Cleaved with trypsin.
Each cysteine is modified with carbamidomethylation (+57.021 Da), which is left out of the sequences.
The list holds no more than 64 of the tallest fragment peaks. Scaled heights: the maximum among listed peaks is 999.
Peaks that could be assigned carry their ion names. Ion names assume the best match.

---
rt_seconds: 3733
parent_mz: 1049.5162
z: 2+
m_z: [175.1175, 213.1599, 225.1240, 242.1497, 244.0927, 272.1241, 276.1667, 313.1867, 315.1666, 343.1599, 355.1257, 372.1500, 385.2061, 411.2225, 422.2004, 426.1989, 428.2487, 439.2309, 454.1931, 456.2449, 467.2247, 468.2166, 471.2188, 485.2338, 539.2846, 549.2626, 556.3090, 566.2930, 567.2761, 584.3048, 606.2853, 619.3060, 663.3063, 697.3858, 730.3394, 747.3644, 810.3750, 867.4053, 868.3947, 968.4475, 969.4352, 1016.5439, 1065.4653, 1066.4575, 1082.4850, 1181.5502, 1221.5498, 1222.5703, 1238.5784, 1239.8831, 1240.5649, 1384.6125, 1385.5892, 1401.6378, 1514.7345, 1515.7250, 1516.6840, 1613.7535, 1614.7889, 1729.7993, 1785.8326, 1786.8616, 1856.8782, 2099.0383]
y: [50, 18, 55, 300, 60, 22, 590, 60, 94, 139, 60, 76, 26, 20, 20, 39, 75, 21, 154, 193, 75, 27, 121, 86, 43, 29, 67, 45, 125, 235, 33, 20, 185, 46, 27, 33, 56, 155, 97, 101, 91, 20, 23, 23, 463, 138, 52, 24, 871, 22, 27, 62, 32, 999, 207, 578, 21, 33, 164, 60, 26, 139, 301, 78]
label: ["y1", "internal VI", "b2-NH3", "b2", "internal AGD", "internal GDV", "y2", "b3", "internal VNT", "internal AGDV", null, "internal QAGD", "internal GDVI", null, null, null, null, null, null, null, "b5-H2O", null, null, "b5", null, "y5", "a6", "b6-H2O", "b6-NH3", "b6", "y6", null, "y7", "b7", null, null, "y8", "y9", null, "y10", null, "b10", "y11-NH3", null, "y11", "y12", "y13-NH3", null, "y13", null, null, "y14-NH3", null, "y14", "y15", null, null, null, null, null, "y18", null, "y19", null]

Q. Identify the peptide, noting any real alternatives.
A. {"IQAGDVIYGVNTGFGGSADTR": 0.99}

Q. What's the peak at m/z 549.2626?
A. mz=549.2626; ion=y5; description=the last 5 residues (SADTR), charge 1+

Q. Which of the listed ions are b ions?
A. b2, b3, b5, b6, b7 and b10.

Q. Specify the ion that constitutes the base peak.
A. Peak m/z 1401.6378 -> y14: the last 14 residues (YGVNTGFGGSADTR), charge 1+.